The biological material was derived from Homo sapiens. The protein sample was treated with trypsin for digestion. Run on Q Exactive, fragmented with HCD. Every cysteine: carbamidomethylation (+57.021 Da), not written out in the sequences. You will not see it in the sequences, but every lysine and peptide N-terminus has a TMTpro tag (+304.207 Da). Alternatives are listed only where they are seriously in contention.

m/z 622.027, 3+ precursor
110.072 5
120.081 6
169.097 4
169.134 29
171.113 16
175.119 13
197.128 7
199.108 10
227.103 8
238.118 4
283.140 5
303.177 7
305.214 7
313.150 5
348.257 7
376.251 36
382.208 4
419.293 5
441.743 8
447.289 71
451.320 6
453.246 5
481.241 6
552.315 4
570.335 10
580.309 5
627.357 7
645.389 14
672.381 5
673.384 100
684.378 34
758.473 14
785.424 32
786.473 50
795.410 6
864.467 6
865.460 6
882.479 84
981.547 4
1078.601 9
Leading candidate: AAPELPVPTGGPAVGAR, 99%
Chemical formula: C77[13C]7H139N21[15N]2O24
Matched intensity: 93%
Observed mass: 1863.059 Da
Peptide ends: one end was not made by the enzyme
Order taken from the database: P3-E4, P12-V14, G15-A16
Identified fragments:
110.072 5 ?
120.081 6 ?
169.097 4 int(AP)
169.134 29 int(PV-CO)
171.113 16 int(AV)
175.119 13 y1
197.128 7 int(PV)
199.108 10 int(PT)
227.103 8 int(PE)
238.118 4 ?
283.140 5 int(GGPA)
303.177 7 y3
305.214 7 intact tag
313.150 5 int(PTGG)
348.257 7 a1
376.251 36 b1
382.208 4 ?
419.293 5 a2
441.743 8 y10²⁺
447.289 71 b2
451.320 6 ?
453.246 5 ?
481.241 6 int(PTGGPA)
552.315 4 ?
570.335 10 y6
580.309 5 ?
627.357 7 y7
645.389 14 a4
672.381 5 ?
673.384 100 b4
684.378 34 y8
758.473 14 a5
785.424 32 y9
786.473 50 b5
795.410 6 ?
864.467 6 y10-H2O
865.460 6 y10-NH3
882.479 84 y10
981.547 4 y11
1078.601 9 y12